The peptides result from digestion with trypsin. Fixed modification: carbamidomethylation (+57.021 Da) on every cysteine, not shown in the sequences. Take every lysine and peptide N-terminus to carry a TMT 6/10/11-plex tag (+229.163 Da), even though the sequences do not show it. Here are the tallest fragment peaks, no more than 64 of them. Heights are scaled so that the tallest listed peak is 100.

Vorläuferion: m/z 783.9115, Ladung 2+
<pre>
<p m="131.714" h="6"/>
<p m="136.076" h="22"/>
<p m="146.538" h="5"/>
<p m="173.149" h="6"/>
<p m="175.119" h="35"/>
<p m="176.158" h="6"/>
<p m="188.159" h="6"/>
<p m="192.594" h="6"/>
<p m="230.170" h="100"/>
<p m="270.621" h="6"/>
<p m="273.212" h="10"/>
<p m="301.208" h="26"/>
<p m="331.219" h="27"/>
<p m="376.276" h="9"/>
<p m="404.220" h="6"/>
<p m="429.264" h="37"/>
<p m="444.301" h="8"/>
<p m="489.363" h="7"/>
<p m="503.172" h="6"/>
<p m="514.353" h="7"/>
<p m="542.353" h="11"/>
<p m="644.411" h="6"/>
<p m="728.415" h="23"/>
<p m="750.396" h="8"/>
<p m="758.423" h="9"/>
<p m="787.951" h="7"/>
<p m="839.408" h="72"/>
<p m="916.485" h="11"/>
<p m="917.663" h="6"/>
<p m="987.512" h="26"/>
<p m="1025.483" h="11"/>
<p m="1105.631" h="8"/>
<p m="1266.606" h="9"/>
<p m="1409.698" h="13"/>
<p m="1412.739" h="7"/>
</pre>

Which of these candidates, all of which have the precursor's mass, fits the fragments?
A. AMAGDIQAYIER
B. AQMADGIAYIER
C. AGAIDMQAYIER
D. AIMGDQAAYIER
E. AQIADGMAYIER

Chosen: E (AQIADGMAYIER). Number of matched b and y ions: 5 for A, 6 for B, 8 for C, 5 for D and 10 for E.

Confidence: secure, 99%
Interpreted peaks:
| m/z | ion |
|---|---|
| 136.076 | imm(Y) |
| 175.119 | y1 |
| 230.170 | tag ion |
| 273.212 | a1 |
| 301.208 | b1 |
| 429.264 | b2 |
| 514.353 | a3 |
| 542.353 | b3 |
| 728.415 | b5 |
| 839.408 | y7 |
| 916.485 | b7 |
| 987.512 | b8 |
| 1025.483 | y9 |
| 1266.606 | y11 |